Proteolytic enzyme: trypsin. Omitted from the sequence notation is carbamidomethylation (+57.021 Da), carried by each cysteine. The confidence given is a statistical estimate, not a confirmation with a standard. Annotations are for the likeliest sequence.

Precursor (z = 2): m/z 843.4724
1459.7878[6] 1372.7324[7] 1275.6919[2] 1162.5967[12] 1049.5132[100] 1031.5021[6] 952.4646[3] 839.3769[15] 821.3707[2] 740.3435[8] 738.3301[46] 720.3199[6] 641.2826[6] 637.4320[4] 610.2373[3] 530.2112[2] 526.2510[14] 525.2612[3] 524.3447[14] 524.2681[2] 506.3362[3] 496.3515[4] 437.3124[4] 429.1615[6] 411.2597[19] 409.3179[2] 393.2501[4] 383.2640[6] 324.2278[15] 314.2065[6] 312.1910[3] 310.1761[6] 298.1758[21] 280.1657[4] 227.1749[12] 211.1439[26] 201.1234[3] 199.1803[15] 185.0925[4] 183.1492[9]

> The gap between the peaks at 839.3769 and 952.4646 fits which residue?
Difference 113.0877, in line with leucine or isoleucine (L/I) (residue mass 113.0841).

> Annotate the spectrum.
internal-PL-CO at 183.1492, internal-SP at 185.0925, a2+ at 199.1803, internal-IS at 201.1234, internal-PL at 211.1439, b2+ at 227.1749, internal-ISP-H2O at 280.1657, internal-ISP at 298.1758, y2+ at 310.1761, internal-PIT at 312.1910, b3+ at 314.2065, internal-PLL at 324.2278, a4+ at 383.2640, b4-H2O+ at 393.2501, b4+ at 411.2597, internal-PN(deam)TD at 429.1615, internal-LLPI at 437.3124, a5+ at 496.3515, b5-H2O+ at 506.3362, internal-PITPN(deam) at 524.2681, b5+ at 524.3447, y9++ at 525.2612, y4+ at 526.2510, b6+ at 637.4320, y5+ at 641.2826, y6-H2O+ at 720.3199, y6+ at 738.3301, y7-H2O+ at 821.3707, y7+ at 839.3769, y8+ at 952.4646, y9-H2O+ at 1031.5021, y9+ at 1049.5132, y10+ at 1162.5967, y11+ at 1275.6919, y12+ at 1372.7324

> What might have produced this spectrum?
1. IISPLLPITPN(deam)TDYK: 0.99

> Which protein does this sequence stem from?
Uncharacterized protein (SMACR_08662, A0A8S8ZLD6), residues 174 to 188.

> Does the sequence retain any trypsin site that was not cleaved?
The peptide contains none.